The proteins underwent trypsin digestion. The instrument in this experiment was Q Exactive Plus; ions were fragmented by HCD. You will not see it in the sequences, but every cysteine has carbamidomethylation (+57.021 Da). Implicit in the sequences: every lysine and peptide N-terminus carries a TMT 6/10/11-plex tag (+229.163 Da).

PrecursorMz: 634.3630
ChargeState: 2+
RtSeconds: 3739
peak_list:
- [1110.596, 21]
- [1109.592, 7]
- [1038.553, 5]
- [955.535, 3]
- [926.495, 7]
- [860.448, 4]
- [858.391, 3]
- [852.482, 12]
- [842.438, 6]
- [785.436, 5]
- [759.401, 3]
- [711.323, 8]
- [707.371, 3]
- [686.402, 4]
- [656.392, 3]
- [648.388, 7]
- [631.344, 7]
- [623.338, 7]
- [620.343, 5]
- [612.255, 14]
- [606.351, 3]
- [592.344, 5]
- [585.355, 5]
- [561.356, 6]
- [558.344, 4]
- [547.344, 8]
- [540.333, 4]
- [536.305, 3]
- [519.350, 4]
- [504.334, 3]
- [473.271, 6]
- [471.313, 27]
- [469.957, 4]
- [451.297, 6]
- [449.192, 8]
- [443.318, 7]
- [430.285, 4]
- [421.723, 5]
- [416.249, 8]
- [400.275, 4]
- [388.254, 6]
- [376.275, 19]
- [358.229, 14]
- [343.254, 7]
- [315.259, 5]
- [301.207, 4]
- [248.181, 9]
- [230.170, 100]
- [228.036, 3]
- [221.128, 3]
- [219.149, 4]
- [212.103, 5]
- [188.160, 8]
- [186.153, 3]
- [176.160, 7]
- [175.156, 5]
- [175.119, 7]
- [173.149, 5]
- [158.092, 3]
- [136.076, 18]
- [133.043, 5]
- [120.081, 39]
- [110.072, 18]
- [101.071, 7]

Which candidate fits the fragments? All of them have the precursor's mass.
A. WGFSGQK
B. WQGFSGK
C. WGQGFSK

Answer: A

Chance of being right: 0.99
What each peak is: {"230.170": "tag ion", "120.081": "Imm-F", "376.275": "y1+", "852.482": "y6+", "416.249": "b1+", "648.388": "y4+", "101.071": "Imm-Q", "388.254": "a1+", "561.356": "y3+", "473.271": "b2+", "592.344": "a3+", "620.343": "b3+", "707.371": "b4+", "504.334": "y2+"}